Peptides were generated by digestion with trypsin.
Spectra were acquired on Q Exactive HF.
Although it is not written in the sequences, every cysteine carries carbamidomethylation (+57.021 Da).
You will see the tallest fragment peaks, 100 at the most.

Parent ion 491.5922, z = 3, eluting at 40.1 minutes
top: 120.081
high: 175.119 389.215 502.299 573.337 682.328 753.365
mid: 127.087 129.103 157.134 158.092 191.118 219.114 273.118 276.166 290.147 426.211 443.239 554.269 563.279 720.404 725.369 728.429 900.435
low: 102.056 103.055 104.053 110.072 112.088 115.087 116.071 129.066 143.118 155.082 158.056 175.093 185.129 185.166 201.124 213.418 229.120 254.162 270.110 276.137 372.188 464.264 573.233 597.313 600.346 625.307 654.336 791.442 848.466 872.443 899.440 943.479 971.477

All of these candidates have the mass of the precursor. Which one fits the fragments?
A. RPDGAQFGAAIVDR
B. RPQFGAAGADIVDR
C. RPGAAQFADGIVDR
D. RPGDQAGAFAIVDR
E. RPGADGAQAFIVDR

D, which is RPGDQAGAFAIVDR. b and y ions matched: 11 for A, 6 for B, 6 for C, 16 for D and 11 for E.

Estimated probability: 0.99
Peak assignments: 120.081 (imm(F)); 175.119 (y1); 573.337 (y5); 502.299 (y4); 389.215 (y3); 753.365 (b8); 682.328 (b7); 720.404 (y6); 725.369 (a8); 554.269 (b5); 191.118 (AF-CO internal); 426.211 (b4); 900.435 (b9); 219.114 (AF internal); 157.134 (AI-CO internal); 127.087 (PG-CO internal); 158.092 (y1-NH3); 273.118 (y2-NH3); 290.147 (y2); 848.466 (y8); 185.129 (AI internal); 971.477 (b10); 872.443 (a9); 155.082 (PG internal); 112.088 (imm(R-NH3)); 654.336 (a7); 625.307 (b6); 943.479 (a10); 791.442 (y7); 372.188 (y3-NH3); 129.066 (AG internal); 270.110 (PGD internal); 276.137 (GAF internal); 597.313 (a6); 254.162 (b2)